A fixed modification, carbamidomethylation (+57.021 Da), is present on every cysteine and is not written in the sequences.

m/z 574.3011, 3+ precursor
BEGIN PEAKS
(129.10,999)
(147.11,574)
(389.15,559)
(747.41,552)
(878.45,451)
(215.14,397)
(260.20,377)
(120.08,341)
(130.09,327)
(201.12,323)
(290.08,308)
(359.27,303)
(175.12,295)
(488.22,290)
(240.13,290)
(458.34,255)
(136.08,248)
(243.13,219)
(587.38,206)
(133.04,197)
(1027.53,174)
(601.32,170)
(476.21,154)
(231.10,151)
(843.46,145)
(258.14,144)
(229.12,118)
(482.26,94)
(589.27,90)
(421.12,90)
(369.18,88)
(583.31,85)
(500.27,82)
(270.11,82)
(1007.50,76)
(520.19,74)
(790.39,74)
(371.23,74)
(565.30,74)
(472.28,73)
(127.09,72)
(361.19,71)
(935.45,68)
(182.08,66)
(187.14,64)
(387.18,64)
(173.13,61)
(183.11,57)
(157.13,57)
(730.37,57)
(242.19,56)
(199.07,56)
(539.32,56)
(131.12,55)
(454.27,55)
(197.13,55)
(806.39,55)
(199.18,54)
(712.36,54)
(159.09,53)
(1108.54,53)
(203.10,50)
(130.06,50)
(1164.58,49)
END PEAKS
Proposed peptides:
- IEKELTEMCEVVIK [almost certain, 99%]
PTMs: only the fixed ones | Elemental formula: C74H129N17O25S2 | Precursor error: +1.6 ppm | Backbone bonds with an ion: 12 of 13 | Source protein: 14-3-3 domain-containing protein (DPMN_062437, A0A9D4C8W1) | Protein positions: 87-100 | Measured neutral mass: 1719.881 Da
Annotated peaks:
* 129.10 = y1-H2O
* 130.09 = y1-NH3
* 133.04 = immonium C(cam)
* 147.11 = y1
* 215.14 = a2
* 242.19 = y2-H2O
* 243.13 = b2
* 260.20 = y2
* 359.27 = y3
* 371.23 = b3
* 389.15 = internal-CEV
* 421.12 = internal-EMC
* 458.34 = y4
* 472.28 = a4
* 482.26 = b4-H2O
* 488.22 = internal-CEVV
* 500.27 = b4
* 520.19 = internal-MCEV
* 587.38 = y5
* 730.37 = y6-NH3
* 747.41 = y6
* 843.46 = b7
* 878.45 = y7
* 1007.50 = y8
* 1108.54 = y9

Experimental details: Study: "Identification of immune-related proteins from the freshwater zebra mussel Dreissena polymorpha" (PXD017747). Sampled organism(s): Dreissena polymorpha. Digestion enzyme: trypsin. Instrument for these spectra: Q Exactive HF.